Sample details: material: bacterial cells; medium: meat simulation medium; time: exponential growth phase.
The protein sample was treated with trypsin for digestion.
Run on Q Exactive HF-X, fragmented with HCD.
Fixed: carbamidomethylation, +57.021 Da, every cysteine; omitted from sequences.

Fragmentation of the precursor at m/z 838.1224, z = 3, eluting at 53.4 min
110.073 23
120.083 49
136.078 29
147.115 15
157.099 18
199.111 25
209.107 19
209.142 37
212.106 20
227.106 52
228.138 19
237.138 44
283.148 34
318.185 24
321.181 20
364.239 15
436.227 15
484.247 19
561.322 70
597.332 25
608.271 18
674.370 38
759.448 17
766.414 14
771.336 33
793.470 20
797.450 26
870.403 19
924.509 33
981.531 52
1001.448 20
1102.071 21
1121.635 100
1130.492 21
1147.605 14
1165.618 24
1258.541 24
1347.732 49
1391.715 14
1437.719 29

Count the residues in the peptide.
Residues: 23.

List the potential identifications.
ILHTLTNMGPSPEPNLTVLYSSK
Estimated confidence: 0.99

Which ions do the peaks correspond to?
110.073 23 imm H
120.083 49 unassigned
136.078 29 imm Y
147.115 15 y1
157.099 18 unassigned
199.111 25 PE-CO internal
209.107 19 unassigned
209.142 37 unassigned
212.106 20 PN internal
227.106 52 PE internal
228.138 19 NL internal
237.138 44 unassigned
283.148 34 unassigned
318.185 24 unassigned
321.181 20 y3
364.239 15 b3
436.227 15 unassigned
484.247 19 y4
561.322 70 y10 2+
597.332 25 y5
608.271 18 unassigned
674.370 38 y12 2+
759.448 17 unassigned
766.414 14 y14 2+
771.336 33 unassigned
793.470 20 b7
797.450 26 y7
870.403 19 unassigned
924.509 33 b8
981.531 52 b9
1001.448 20 unassigned
1102.071 21 unassigned
1121.635 100 y10
1130.492 21 unassigned
1147.605 14 b11-H2O
1165.618 24 b11
1258.541 24 unassigned
1347.732 49 y12
1391.715 14 b13
1437.719 29 unassigned
Another precursor seems to contribute: IGFVQEMVYGDSSSR (2+, m/z 837.90): b3 318.185, y6 608.271, y7 771.336, y8 870.403, y9 1001.448, y10 1130.492